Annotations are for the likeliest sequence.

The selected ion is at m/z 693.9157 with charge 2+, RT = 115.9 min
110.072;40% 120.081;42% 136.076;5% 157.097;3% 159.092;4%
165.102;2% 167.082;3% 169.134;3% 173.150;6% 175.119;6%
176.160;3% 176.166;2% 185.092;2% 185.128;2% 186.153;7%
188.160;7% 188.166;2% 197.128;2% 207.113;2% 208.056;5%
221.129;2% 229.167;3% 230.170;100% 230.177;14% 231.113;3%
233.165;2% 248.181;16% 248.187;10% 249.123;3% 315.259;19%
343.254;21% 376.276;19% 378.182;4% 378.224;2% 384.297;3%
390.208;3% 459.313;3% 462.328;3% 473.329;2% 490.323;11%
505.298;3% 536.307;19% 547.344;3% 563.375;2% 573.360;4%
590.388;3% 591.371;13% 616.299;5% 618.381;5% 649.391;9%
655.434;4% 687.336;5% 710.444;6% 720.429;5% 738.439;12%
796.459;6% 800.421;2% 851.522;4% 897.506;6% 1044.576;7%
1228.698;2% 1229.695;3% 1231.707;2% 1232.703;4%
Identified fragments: 376.276 y1 +K[TMT6plex], 536.307 y2 +C[Carbamidomethyl], 649.391 y3 +I, 796.459 y4 +F, 897.506 y5 +T, 1044.576 y6 +F, 343.254 b1 +[TMT6plex]-I, 490.323 b2 +F, 591.371 b3 +T, 738.439 b4 +F, 851.522 b5 +I, 573.360 b3-H2O, 720.429 b4-H2O, 315.259 a1, 462.328 a2, 563.375 a3, 710.444 a4, 120.081 F immonium, 230.170 tag ion
Suggested sequence: [TMT6plex]-IFTFIC[Carbamidomethyl]K[TMT6plex]
Confidence: 0.99
Mods: a TMT 6/10/11-plex tag on the N-terminus, carbamidomethylation on C6 and a TMT 6/10/11-plex tag on K7
Calculated monoisotopic mass: 1385.8147 Da
Explained intensity: 58%
Organism: Homo sapiens
Measured neutral mass: 1385.817 Da

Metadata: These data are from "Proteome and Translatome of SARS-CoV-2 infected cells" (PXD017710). This one is from Homo sapiens. Sample conditions: run type: fraction series; material: cells; fraction: 8. The proteins had been digested by trypsin. The mass spectrometer used was Q Exactive HF, with HCD as the fragmentation method.